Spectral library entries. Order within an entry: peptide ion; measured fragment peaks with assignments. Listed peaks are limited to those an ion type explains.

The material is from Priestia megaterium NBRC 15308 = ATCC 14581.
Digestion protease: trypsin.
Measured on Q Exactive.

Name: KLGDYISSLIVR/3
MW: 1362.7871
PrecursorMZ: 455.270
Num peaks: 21
136.076 54 immonium Y
158.092 11 y1-NH3
173.128 36 int IS-CO
175.119 96 y1
185.164 15 int IV-CO
201.124 13 int IS
213.160 7 int IV
257.161 19 y2-NH3
270.145 12 int ISS-H2O
274.187 41 y2
288.155 7 int ISS
336.118 11 int GDY
387.271 100 y3
396.223 13 b4-H2O
397.212 6 b4-NH3
414.235 16 b4
500.356 37 y4
559.282 7 b5-H2O
577.292 44 b5
587.385 21 y5
674.418 68 y6
Conf.: 0.99